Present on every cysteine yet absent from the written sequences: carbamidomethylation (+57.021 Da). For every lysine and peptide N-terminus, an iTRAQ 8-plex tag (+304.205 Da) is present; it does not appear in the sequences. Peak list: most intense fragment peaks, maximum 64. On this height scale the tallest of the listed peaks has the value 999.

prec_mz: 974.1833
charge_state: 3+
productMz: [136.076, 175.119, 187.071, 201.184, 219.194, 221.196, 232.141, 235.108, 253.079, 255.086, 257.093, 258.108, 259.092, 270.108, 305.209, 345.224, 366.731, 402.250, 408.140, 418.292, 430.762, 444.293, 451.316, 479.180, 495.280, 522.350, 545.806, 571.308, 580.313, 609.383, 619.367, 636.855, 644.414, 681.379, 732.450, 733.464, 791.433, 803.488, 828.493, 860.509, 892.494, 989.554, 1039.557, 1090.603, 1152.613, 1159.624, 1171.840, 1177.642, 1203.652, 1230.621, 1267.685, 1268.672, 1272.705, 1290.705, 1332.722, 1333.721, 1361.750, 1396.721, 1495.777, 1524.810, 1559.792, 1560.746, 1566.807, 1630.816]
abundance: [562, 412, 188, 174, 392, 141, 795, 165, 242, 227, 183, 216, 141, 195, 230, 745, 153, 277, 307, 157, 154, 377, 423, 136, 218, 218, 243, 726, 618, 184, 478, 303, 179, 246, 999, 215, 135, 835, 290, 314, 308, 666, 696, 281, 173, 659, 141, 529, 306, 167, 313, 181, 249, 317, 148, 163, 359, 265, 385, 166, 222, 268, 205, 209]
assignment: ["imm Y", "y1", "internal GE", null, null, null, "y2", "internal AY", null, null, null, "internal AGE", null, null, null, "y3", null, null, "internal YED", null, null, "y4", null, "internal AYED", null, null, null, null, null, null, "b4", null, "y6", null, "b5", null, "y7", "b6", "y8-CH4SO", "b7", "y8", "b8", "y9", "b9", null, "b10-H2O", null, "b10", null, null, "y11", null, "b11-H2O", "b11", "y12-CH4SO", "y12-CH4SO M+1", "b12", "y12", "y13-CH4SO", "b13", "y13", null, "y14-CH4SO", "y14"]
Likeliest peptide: GSGLIAGETSIAYEDIFTM[+15.9949]TVVLGR (99%)
Mods: oxidation on M19
Molecular formula: C122[13C]7H210N31[15N]O42S
Precursor mass error: +2.5 ppm
Organism: Phaeodactylum tricornutum
Observed mass: 2919.528 Da

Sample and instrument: The sample comes from Phaeodactylum tricornutum. Recorded for this sample: material: cells. The peptides result from digestion with trypsin. Data were collected on LTQ Orbitrap Velos.